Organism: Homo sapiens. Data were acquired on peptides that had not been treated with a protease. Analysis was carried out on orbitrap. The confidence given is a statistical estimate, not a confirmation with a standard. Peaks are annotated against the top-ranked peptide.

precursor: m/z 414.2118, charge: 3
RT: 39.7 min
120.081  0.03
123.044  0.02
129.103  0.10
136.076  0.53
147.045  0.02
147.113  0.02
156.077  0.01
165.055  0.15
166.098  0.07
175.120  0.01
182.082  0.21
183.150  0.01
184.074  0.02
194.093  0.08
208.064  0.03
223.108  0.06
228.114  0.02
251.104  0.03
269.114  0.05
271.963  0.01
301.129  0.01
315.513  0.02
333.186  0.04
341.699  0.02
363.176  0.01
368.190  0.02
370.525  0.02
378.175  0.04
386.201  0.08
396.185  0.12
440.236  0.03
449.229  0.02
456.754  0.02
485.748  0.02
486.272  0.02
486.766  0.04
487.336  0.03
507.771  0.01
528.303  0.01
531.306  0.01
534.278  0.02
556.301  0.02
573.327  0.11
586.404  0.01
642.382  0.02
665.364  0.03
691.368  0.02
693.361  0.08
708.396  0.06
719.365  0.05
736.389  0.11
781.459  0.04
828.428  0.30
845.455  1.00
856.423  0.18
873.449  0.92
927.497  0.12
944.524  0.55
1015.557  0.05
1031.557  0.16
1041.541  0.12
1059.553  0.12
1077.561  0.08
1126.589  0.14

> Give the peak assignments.
Imm-Y 136.076
y1 182.082
y2-H2O 251.104
y2 269.114
int YH 301.129
b7 2+ 486.766
b4-NH3 556.301
b4 573.327
a5 708.396
b5-NH3 719.365
b5 736.389
a6 845.455
b6-NH3 856.423
b6 873.449
a8 1031.557
b8-H2O 1041.541
b8 1059.553
y8 1077.561

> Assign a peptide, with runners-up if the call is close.
YPRRYHVSY (0.99)

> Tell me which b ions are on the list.
b4, b5, b6, b7 and b8.

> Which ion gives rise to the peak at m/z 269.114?
Peak at m/z 269.114, assigned y2: the last 2 residues (SY), charge 1+.

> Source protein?
Mitogen-activated protein kinase kinase kinase 2 (MAP3K2, Q9Y2U5), residues 264 to 272.